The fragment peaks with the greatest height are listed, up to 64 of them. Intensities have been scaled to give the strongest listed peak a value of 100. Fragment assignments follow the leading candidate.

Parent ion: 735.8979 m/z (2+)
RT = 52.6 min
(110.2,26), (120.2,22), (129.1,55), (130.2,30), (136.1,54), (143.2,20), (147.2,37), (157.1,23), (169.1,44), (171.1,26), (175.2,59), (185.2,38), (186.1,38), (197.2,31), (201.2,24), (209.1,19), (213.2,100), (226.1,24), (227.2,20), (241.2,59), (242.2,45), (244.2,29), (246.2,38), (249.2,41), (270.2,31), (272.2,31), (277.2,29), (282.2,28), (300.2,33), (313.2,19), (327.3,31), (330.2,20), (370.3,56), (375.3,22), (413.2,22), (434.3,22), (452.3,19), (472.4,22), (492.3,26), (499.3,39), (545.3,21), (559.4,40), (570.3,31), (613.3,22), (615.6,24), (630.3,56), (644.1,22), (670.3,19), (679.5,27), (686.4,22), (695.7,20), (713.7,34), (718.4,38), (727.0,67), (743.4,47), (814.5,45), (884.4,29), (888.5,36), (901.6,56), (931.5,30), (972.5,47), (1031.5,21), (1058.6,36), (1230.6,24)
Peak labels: 157.1 y1-H2O | 175.2 y1 | 246.2 y2 | 370.3 b4 | 492.3 b10++ | 499.3 b5 | 559.4 y5 | 613.3 b12++ or y6-NH3 | 630.3 y6 | 727.0 parent-H2O++ | 972.5 y9
Suggested sequence: GNTPETIKAAEIAR
Confidence in the match: moderate
Observed mass: 1469.781 Da

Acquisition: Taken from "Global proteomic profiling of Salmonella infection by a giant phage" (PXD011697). Species sampled: Salmonella phage SPN3US. The study asks whether mass spectrometry can characterise the proteome of the giant Salmonella phage SPN3US during liquid infection of Salmonella Typhimurium. Cultures were infected with phage or mock-infected with buffer and sampled at several time points after infection. Whole-cell proteins were separated by SDS-PAGE and each lane was cut into slices for LC-MS/MS. Experimental condition: material: cells; medium: M9CA medium with glucose. Protein cleavage by trypsin. Instrument: Orbitrap Fusion Lumos. Expect fragment mass errors of up to 0.5 m/z.